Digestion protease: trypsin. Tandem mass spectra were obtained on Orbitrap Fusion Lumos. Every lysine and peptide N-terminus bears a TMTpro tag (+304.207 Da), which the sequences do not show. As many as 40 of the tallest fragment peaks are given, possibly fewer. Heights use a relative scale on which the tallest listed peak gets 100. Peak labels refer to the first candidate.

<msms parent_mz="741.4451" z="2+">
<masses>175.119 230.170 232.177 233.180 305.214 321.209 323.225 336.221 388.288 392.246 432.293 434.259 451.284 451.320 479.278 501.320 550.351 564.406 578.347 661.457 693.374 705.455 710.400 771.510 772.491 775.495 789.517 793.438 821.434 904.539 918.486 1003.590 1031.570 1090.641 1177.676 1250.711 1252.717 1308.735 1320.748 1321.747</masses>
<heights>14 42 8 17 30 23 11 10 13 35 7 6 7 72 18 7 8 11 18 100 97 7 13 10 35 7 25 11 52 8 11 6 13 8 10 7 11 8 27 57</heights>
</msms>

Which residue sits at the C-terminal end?
K, lysine.

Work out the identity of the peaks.
305.21: whole tag; 392.25: b1; 451.28: a2; 451.32: y1; 479.28: b2; 550.35: a3; 564.41: y2; 578.35: b3; 661.46: y3; 693.37: b4; 771.51: y4-H2O; 772.49: y4-NH3; 789.52: y4; 793.44: a5; 821.43: b5; 904.54: y5; 918.49: b6; 1031.57: b7; 1090.64: y7

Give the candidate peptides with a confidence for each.
SSVDQPLK 99%

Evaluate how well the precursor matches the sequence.
The calculated m/z comes out at 741.4446, for an error of +0.7 ppm.

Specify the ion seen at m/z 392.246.
m/z 392.246 = b1; the first residue (S), charge 1+.